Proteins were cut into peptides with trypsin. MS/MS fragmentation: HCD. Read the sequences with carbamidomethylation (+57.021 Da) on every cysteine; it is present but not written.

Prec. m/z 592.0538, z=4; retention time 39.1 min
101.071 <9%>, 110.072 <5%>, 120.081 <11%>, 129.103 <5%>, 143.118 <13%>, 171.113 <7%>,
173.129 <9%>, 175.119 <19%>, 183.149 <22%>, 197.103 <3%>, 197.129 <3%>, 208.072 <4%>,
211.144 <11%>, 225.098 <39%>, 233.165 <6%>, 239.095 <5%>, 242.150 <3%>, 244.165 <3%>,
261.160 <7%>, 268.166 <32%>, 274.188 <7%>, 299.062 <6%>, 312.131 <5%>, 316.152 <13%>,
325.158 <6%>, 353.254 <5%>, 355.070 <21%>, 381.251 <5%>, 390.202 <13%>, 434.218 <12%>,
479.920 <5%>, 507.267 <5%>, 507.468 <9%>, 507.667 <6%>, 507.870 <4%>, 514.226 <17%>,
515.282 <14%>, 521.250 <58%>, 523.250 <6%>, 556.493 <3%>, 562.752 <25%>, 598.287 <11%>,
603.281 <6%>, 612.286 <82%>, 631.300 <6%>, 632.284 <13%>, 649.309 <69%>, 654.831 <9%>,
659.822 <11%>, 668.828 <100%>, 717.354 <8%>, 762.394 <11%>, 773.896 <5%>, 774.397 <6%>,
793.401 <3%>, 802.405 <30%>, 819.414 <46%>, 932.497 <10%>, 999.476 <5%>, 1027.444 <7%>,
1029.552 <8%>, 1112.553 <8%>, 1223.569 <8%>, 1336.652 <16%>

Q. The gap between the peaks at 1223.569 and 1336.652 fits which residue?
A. The gap amounts to 113.083; the matching residue is leucine or isoleucine (L/I) at residue mass 113.084.

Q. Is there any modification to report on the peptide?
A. The answer is no.

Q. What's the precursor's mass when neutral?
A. 2364.186 Da = 4 × (m/z − 1.00728).

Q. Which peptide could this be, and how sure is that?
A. SHSEEATREPVLPLGLQSCVR
Match confidence: 99%
Alternatives: -

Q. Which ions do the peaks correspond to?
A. 668.828 -> b12 2+, 612.286 -> b11 2+, 649.309 -> y5, 521.250 -> y4, 819.414 -> y7, 225.098 -> b2, 268.166 -> int PLG, 802.405 -> b15 2+, 562.752 -> b10 2+, 183.149 -> int LP-CO, 175.119 -> y1, 514.226 -> b9 2+, 1336.652 -> b12, 515.282 -> y9 2+, 316.152 -> y5-H2O 2+, 143.118 -> int LG-CO, 632.284 -> y5-NH3, 434.218 -> y3, 659.822 -> b12-H2O 2+, 762.394 -> y6, 211.144 -> int LP, 932.497 -> y8, 101.071 -> imm Q, 717.354 -> b13 2+, 1223.569 -> b11, 1029.552 -> y9, 274.188 -> y2, 171.113 -> int LG, 1027.444 -> b9, 325.158 -> y5 2+, 603.281 -> b11-H2O 2+, 631.300 -> y5-H2O, 774.397 -> b14 2+ M+1, 381.251 -> int LPLG, 773.896 -> b14 2+, 110.072 -> imm H, 312.131 -> b3, 793.401 -> b15-H2O 2+, 197.129 -> int PV, 242.150 -> int LQ, 197.103 -> a2

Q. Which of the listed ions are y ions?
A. y1, y2, y3, y4, y5, y6, y7, y8 and y9.